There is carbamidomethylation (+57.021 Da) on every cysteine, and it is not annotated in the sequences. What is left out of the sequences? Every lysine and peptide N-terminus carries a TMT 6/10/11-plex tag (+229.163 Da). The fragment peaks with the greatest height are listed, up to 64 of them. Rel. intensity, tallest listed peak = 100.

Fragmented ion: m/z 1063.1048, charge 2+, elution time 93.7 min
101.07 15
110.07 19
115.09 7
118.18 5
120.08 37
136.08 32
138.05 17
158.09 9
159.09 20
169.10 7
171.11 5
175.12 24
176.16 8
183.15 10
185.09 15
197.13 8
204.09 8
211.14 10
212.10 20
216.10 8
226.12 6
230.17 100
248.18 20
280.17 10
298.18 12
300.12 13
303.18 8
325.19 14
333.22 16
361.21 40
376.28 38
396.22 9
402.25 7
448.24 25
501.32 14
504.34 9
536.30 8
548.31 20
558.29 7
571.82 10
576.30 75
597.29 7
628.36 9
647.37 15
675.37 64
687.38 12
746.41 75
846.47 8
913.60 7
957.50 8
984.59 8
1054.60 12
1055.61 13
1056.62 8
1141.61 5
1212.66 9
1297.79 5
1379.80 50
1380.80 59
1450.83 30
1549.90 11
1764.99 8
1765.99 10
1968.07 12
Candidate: MSQVAPNLAALIGEVVGAR
Reliability: 99%
Close rivals: none
Mods: only the fixed ones; Molecular formula: C90[13C]4H162N25[15N]O27S; Share of listed intensity explained: 67%; Backbone bonds with an ion: 13 of 18; Protein: Nucleolar protein 56 (NOP56, I3KX47); Observed mass: 2124.195 Da; Order taken from the database: P6-N7, L8-A9, G13-E14, G17-A18
Peak assignments:
- 101.07: Q immonium
- 158.09: y1-NH3+
- 169.10: int(AP)
- 171.11: int(VA)
- 175.12: y1+
- 212.10: int(PN)
- 216.10: int(SQ)
- 230.17: cleaved tag
- 303.18: y3+
- 325.19: int(PNL)
- 333.22: a1+
- 361.21: b1+
- 396.22: int(QVAP)
- 402.25: y4+
- 448.24: b2+
- 501.32: y5+
- 548.31: a3+
- 558.29: b3-H2O+
- 576.30: b3+
- 647.37: a4+
- 675.37: b4+
- 687.38: y7+
- 746.41: b5+
- 957.50: b7+
- 984.59: y10+
- 1054.60: precursor-NH3++
- 1141.61: b9+
- 1212.66: b10+
- 1379.80: y14+
- 1380.80: y14+ 13C
- 1450.83: y15+
- 1549.90: y16+
- 1764.99: y18+
- 1765.99: y18+ 13C

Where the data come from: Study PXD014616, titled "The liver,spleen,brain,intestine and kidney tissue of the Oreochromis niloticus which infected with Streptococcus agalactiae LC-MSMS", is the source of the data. The biological material was derived from Oreochromis niloticus niloticus. Sample details: fraction: 10. Digestion protease: trypsin. Tandem mass spectra were obtained on Q Exactive by means of HCD fragmentation.